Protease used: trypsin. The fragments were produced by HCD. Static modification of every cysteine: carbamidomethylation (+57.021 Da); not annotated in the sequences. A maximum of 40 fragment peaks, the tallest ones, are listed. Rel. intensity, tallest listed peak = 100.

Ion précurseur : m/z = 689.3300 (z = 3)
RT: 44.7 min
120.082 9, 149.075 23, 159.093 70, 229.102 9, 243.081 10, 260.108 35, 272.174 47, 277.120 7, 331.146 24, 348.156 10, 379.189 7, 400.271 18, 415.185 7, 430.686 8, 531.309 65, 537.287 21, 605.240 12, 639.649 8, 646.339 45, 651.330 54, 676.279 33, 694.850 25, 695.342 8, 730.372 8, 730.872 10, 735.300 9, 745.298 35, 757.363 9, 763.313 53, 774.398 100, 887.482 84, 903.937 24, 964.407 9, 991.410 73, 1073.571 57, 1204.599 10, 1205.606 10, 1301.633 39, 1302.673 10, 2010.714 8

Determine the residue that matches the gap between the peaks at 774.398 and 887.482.
Gap of 113.084 observed, consistent with residue mass 113.084 for leucine or isoleucine (L/I).

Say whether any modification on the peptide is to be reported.
No.

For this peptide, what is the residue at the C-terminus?
R, arginine.

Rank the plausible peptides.
MQAFEASPMWLQDMKPR
Reliability: very strong, 99%
Close rivals: none close

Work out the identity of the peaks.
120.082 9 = imm. F, 149.075 23 = n/a, 159.093 70 = imm. W, 229.102 9 = internal PM, 243.081 10 = b2-NH3, 260.108 35 = b2, 272.174 47 = y2, 277.120 7 = internal FE, 331.146 24 = b3, 348.156 10 = internal AFE, 379.189 7 = y6-NH3++, 400.271 18 = y3, 415.185 7 = internal PMW, 430.686 8 = n/a, 531.309 65 = y4, 537.287 21 = y8++, 605.240 12 = n/a, 639.649 8 = n/a, 646.339 45 = y5, 651.330 54 = y10++, 676.279 33 = n/a, 694.850 25 = y11++, 695.342 8 = n/a, 730.372 8 = y12++, 730.872 10 = y12++ isotope, 735.300 9 = n/a, 745.298 35 = n/a, 757.363 9 = y6-NH3, 763.313 53 = n/a, 774.398 100 = y6, 887.482 84 = y7, 903.937 24 = y15++, 964.407 9 = n/a, 991.410 73 = n/a, 1073.571 57 = y8, 1204.599 10 = y9, 1205.606 10 = y9 isotope, 1301.633 39 = y10, 1302.673 10 = n/a, 2010.714 8 = n/a

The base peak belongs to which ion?
At m/z 774.398: y6, corresponding to the last 6 residues (QDMKPR), charge 1+.

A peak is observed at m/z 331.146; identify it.
The signal at m/z 331.146 corresponds to b3, namely the first 3 residues (MQA), charge 1+.